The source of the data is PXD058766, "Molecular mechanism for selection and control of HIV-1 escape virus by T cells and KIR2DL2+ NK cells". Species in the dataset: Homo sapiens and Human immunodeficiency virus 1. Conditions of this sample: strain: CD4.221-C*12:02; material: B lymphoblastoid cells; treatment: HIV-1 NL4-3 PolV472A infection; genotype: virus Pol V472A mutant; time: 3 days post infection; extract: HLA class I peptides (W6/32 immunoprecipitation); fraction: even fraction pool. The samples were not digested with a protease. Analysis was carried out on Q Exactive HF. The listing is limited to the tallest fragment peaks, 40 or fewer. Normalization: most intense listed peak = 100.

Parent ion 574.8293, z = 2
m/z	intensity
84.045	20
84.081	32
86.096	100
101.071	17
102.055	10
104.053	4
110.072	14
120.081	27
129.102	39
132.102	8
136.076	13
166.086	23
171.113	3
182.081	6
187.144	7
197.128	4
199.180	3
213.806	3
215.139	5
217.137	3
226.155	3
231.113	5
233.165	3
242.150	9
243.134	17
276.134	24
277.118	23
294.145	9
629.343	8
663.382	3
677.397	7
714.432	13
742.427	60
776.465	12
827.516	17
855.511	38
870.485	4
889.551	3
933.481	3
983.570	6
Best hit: MVRELLIQF
Est. probability: 0.99
Modified residues: none; Elemental formula: C53H89N13O13S; Calculated monoisotopic mass: 1147.6424 Da; Explained intensity: 71%; Bonds covered: 4 of 8; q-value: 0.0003; Measured neutral mass: 1147.644 Da
Fragment matches:
mz,ion
84.045,immonium E-H2O
86.096,immonium L/I
101.071,immonium Q
102.055,immonium E
104.053,immonium M
120.081,immonium F
166.086,y1
215.139,EL-CO internal
242.150,IQ internal
243.134,EL internal
276.134,y2-H2O
277.118,y2-NH3
294.145,y2
629.343,b5
714.432,a6
742.427,b6
827.516,a7
855.511,b7
983.570,b8